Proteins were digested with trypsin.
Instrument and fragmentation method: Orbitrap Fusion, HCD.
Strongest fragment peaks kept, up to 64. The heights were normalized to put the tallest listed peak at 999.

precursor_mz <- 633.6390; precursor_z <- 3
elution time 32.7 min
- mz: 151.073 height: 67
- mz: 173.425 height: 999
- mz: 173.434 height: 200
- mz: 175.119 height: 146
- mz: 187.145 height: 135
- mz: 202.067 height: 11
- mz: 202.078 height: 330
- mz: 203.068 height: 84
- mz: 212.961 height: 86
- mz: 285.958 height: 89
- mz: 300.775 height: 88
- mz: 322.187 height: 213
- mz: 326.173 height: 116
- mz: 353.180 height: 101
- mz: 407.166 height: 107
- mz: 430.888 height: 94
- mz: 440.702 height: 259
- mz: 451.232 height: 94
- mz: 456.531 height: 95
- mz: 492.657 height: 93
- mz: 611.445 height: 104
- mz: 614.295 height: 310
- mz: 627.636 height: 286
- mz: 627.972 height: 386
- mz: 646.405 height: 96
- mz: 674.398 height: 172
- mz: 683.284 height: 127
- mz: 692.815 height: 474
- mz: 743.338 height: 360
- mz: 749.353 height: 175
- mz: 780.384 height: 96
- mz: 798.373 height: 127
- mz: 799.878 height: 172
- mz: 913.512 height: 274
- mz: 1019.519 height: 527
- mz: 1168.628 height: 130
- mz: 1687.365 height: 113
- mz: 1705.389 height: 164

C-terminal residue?
R = arginine.

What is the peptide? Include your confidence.
FRVTGLTEDHEYEFR, probability 0.99

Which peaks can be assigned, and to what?
175.119 is y1 | 322.187 is y2 | 451.232 is y3 | 614.295 is y4 | 743.338 is y5 | 440.702 is y6^2+ | 798.373 is y13^2+ | 674.398 is b6 | 1019.519 is b9 | 646.405 is a6 | 627.636 is parent-H2O^3+ | 627.972 is parent-NH3^3+

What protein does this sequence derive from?
Titin isoform X1 (ttn.2, A0A1S3PNJ9, Salmo salar), residues 22323 to 22337; it is shared, with other genes numbering 1.